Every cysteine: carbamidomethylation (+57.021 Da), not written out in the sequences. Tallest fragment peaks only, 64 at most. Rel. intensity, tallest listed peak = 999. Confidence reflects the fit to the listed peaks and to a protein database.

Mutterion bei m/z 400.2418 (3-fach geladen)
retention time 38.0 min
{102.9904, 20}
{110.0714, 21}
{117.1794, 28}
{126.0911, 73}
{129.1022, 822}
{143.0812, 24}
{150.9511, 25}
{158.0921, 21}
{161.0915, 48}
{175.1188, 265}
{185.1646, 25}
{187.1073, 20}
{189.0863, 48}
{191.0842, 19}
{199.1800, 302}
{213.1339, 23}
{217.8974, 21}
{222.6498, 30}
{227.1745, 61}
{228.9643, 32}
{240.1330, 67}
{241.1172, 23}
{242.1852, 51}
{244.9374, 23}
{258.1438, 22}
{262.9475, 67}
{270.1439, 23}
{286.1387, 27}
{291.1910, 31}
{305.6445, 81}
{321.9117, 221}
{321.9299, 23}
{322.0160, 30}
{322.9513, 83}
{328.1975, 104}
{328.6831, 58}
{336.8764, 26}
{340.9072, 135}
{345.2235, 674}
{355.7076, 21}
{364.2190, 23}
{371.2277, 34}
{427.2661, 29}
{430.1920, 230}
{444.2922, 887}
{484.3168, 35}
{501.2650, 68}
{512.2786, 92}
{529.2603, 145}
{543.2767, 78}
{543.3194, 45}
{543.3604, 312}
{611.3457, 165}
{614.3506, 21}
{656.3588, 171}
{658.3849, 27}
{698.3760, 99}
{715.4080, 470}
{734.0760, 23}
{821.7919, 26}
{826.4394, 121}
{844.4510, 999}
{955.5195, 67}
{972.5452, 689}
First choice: LIKEGDVVK(ac)R
Chance of being right: 0.99
Explained intensity: 69%
Species: Mus musculus
Observed mass: 1197.704 Da
Order taken from the database: none
Annotated peaks: 126.0911 imm(K(ac)-NH3), 158.0921 y1-NH3, 175.1188 y1, 199.1800 a2, 222.6498 y3++, 227.1745 b2, 240.1330 internal-KE-H2O, 242.1852 internal-IK, 258.1438 internal-KE, 328.1975 y2-NH3, 328.6831 b6++, 345.2235 y2, 371.2277 internal-IKE, 427.2661 y3-NH3, 430.1920 internal-KEGD, 444.2922 y3, 484.3168 b4, 543.3194 y9++, 543.3604 y4, 656.3588 b6, 658.3849 y5, 698.3760 y6-NH3, 715.4080 y6, 826.4394 y7-H2O, 844.4510 y7, 955.5195 y8-NH3, 972.5452 y8

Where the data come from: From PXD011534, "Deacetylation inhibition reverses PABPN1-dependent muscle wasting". Species of origin: Mus musculus. Conditions of this sample: genotype: PABPN1 knockdown (shRNA); extract: acetyl-lysine peptide enrichment. The protein sample was treated with trypsin for digestion. The data come from Q Exactive.